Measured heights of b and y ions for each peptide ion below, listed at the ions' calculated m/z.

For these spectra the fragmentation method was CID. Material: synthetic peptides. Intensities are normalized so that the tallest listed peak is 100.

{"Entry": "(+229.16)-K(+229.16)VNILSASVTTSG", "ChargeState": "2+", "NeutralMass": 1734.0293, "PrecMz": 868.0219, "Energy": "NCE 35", "MZ": [557.373, 587.428, 592.892, 622.304, 636.408, 685.942, 686.497, 709.336, 736.466, 786.990, 800.539, 822.420, 830.506, 913.624, 1026.708, 1113.740, 1184.777, 1271.809, 1370.877, 1471.925], "rel": [21, 5, 31, 7, 82, 30, 33, 2, 100, 20, 5, 18, 28, 10, 18, 8, 11, 5, 8, 3], "ion": ["b6++", "b1+", "b7++", "y7+", "b8++", "b9++", "b2+", "y8+", "b10++", "b11++", "b3+", "y9+", "b12++", "b4+", "b5+", "b6+", "b7+", "b8+", "b9+", "b10+"]}

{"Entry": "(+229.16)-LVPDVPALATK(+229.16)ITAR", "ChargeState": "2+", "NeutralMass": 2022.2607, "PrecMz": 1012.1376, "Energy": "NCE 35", "MZ": [343.254, 442.323, 587.379, 635.906, 654.402, 685.440, 742.954, 753.471, 782.497, 791.480, 817.546, 839.039, 841.014, 850.524, 889.563, 918.593, 921.561, 925.082, 989.630, 1034.645, 1102.715, 1105.682, 1173.752, 1270.804, 1369.873, 1484.900, 1563.987, 1581.953, 1677.072, 1681.021, 1849.156], "rel": [23, 42, 1, 5, 45, 20, 2, 17, 3, 16, 3, 1, 10, 1, 1, 5, 3, 4, 22, 2, 2, 2, 1, 41, 50, 2, 2, 100, 1, 14, 2], "ion": ["b1+", "b2+", "y9++", "y10++", "b4+", "y11++", "y12++", "b5+", "b11++", "y13++", "y5+", "b12++", "y14++", "b6+", "b13++", "y6+", "b7+", "b14++", "y7+", "b8+", "y8+", "b9+", "y9+", "y10+", "y11+", "y12+", "b11+", "y13+", "b12+", "y14+", "b14+"]}

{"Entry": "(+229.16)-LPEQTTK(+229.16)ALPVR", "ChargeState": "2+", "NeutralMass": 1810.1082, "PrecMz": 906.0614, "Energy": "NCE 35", "MZ": [343.254, 371.240, 440.307, 484.324, 555.361, 569.350, 621.890, 628.884, 664.403, 697.408, 720.945, 734.938, 769.471, 798.456, 819.006, 912.619, 1013.667, 1114.715, 1242.773, 1256.761, 1327.799, 1371.816, 1440.883, 1468.869, 1637.004], "rel": [29, 6, 1, 4, 3, 6, 9, 2, 5, 4, 21, 100, 2, 3, 9, 1, 5, 7, 11, 4, 4, 2, 11, 95, 4], "ion": ["b1+", "y3+", "b2+", "y4+", "y5+", "b3+", "y9++", "b7++", "b8++", "b4+", "b9++", "y11++", "b10++", "b5+", "b11++", "y6+", "y7+", "y8+", "y9+", "b7+", "b8+", "y10+", "b9+", "y11+", "b11+"]}

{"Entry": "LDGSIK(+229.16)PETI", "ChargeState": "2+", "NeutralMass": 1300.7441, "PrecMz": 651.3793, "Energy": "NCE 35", "MZ": [229.118, 233.150, 286.140, 373.172, 408.755, 459.245, 465.297, 470.787, 486.256, 508.813, 535.308, 537.324, 585.832, 594.837, 816.503, 843.514, 929.587, 1016.619, 1069.609, 1073.640], "rel": [1, 3, 1, 3, 2, 73, 1, 2, 7, 2, 10, 13, 60, 15, 31, 100, 5, 1, 3, 3], "ion": ["b2+", "y2+", "b3+", "b4+", "y5++", "y4+", "y6++", "b7++", "b5+", "y7++", "b8++", "y8++", "b9++", "y9++", "y5+", "b6+", "y6+", "y7+", "b8+", "y8+"]}

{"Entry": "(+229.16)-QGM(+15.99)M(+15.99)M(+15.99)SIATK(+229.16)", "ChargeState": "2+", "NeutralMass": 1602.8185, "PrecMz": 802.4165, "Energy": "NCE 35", "MZ": [358.229, 376.276, 415.250, 477.323, 548.361, 562.286, 661.445, 709.321, 748.477, 856.356, 895.512, 943.388, 1042.547, 1056.473, 1127.510, 1228.557, 1246.604], "rel": [59, 65, 18, 74, 100, 15, 24, 15, 65, 9, 9, 9, 12, 32, 29, 21, 35], "ion": ["b1+", "y1+", "b2+", "y2+", "y3+", "b3+", "y4+", "b4+", "y5+", "b5+", "y6+", "b6+", "y7+", "b7+", "b8+", "b9+", "y9+"]}

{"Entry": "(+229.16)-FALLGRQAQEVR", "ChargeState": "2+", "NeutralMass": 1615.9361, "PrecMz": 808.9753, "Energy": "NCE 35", "MZ": [274.187, 377.239, 403.230, 444.287, 448.276, 508.316, 531.289, 561.360, 585.341, 602.326, 607.864, 620.860, 672.385, 674.444, 721.919, 730.384, 731.465, 886.485, 887.566, 943.507, 1015.625, 1056.591, 1086.662, 1169.675, 1214.721, 1240.712, 1343.763, 1442.832], "rel": [35, 9, 2, 1, 14, 1, 2, 20, 2, 6, 8, 7, 32, 16, 32, 71, 36, 2, 10, 4, 3, 3, 5, 2, 8, 3, 100, 34], "ion": ["y2+", "b1+", "y3+", "b6++", "b2+", "b7++", "y4+", "b3+", "y10++", "y5+", "b9++", "y11++", "b10++", "b4+", "b11++", "y6+", "b5+", "y7+", "b6+", "y8+", "b7+", "y9+", "b8+", "y10+", "b9+", "y11+", "b10+", "b11+"]}

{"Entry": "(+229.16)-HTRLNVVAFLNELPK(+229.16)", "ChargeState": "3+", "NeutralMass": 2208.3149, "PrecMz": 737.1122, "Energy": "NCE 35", "MZ": [367.229, 376.276, 426.256, 471.795, 473.328, 475.790, 525.325, 560.843, 586.413, 624.378, 630.382, 634.377, 679.916, 690.919, 715.455, 747.941, 793.479, 812.462, 829.498, 851.505, 869.004, 871.530, 917.530, 922.054, 942.582, 950.573, 1049.642, 1089.651, 1120.679, 1160.688, 1267.747, 1380.831], "rel": [1, 19, 2, 5, 79, 6, 13, 32, 17, 2, 1, 44, 3, 41, 29, 25, 1, 100, 20, 2, 95, 2, 9, 2, 6, 3, 4, 2, 6, 2, 3, 2], "ion": ["b1+", "y1+", "b5++", "y6++", "y2+", "b6++", "b7++", "b8++", "y3+", "b3+", "y9++", "b9++", "y10++", "b10++", "y4+", "b11++", "y12++", "b12++", "y5+", "b5+", "b13++", "y13++", "b14++", "y14++", "y6+", "b6+", "b7+", "y7+", "b8+", "y8+", "b9+", "b10+"]}

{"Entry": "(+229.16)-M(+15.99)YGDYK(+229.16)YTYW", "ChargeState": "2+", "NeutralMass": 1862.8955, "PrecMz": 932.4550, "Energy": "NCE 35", "MZ": [368.160, 377.206, 540.269, 597.290, 616.823, 632.271, 634.313, 698.355, 712.317, 744.356, 748.878, 830.410, 875.381, 989.529, 1152.593, 1232.639, 1267.620, 1324.641, 1487.704], "rel": [1, 5, 3, 1, 10, 1, 1, 22, 50, 2, 33, 63, 5, 7, 100, 3, 4, 10, 16], "ion": ["y2+", "b1+", "b2+", "b3+", "b6++", "y4+", "y7++", "b7++", "b4+", "y9++", "b8++", "b9++", "b5+", "y5+", "y6+", "b6+", "y7+", "y8+", "y9+"]}

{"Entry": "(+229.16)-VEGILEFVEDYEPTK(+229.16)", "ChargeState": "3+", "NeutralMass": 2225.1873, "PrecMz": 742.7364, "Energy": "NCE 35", "MZ": [287.692, 329.239, 352.213, 376.276, 433.745, 458.281, 477.323, 491.258, 515.303, 555.779, 574.376, 605.314, 628.387, 678.848, 703.419, 866.482, 870.513, 981.509, 1017.582, 1110.552, 1116.650, 1245.693, 1360.720, 1652.826], "rel": [8, 2, 2, 10, 2, 2, 5, 7, 1, 3, 100, 1, 11, 3, 20, 4, 16, 3, 10, 3, 12, 7, 8, 3], "ion": ["y3++", "b1+", "y4++", "y1+", "y5++", "b2+", "y2+", "y6++", "b3+", "y7++", "y3+", "y8++", "b4+", "y9++", "y4+", "y5+", "b6+", "y6+", "b7+", "y7+", "b8+", "b9+", "b10+", "b12+"]}

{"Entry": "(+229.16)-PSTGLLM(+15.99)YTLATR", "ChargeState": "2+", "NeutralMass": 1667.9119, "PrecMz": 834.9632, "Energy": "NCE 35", "MZ": [347.204, 414.255, 460.288, 515.303, 549.305, 561.336, 572.324, 577.816, 628.339, 685.408, 724.399, 798.492, 871.434, 945.528, 984.518, 1097.602, 1108.591, 1154.624, 1209.639, 1255.672, 1322.723, 1342.703, 1393.760, 1494.807], "rel": [18, 33, 22, 60, 2, 24, 27, 11, 2, 100, 31, 96, 13, 31, 38, 18, 20, 47, 36, 20, 22, 16, 11, 31], "ion": ["y3+", "b2+", "y4+", "b3+", "y9++", "y5+", "b4+", "y10++", "y11++", "b5+", "y6+", "b6+", "y7+", "b7+", "y8+", "y9+", "b8+", "y10+", "b9+", "y11+", "b10+", "y12+", "b11+", "b12+"]}

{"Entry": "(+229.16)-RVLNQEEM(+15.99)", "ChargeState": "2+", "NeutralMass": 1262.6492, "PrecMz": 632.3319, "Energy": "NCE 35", "MZ": [295.096, 356.737, 386.271, 420.766, 485.340, 549.809, 552.197, 598.424, 666.240, 712.467, 779.324, 840.525, 878.392, 969.568, 1098.610], "rel": [4, 2, 7, 7, 56, 100, 4, 8, 4, 6, 1, 5, 2, 6, 7], "ion": ["y2+", "b4++", "b1+", "b5++", "b2+", "b7++", "y4+", "b3+", "y5+", "b4+", "y6+", "b5+", "y7+", "b6+", "b7+"]}

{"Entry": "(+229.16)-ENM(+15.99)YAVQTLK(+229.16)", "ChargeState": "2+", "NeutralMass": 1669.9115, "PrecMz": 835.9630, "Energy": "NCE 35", "MZ": [376.276, 590.407, 718.466, 783.354, 817.534, 953.460], "rel": [50, 25, 50, 100, 50, 25], "ion": ["y1+", "y3+", "y4+", "b4+", "y5+", "b6+"]}

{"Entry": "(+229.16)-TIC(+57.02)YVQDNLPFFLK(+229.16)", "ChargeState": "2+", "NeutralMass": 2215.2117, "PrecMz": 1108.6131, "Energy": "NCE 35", "MZ": [331.218, 376.276, 444.302, 489.360, 604.333, 636.428, 675.885, 767.396, 783.497, 866.464, 880.549, 943.508, 993.633, 994.523, 1109.550, 1222.703, 1223.593, 1336.677, 1350.762, 1433.730, 1449.830, 1580.798, 1612.894, 1727.866, 1772.924, 1840.951, 1886.008], "rel": [1, 13, 5, 8, 15, 11, 4, 26, 3, 27, 100, 2, 18, 17, 3, 13, 27, 50, 20, 1, 15, 5, 9, 4, 9, 7, 2], "ion": ["b1+", "y1+", "b2+", "y2+", "b3+", "y3+", "y9++", "b4+", "y4+", "b5+", "y5+", "y13++", "y6+", "b6+", "b7+", "y8+", "b8+", "b9+", "y9+", "b10+", "y10+", "b11+", "y11+", "b12+", "y12+", "b13+", "y13+"]}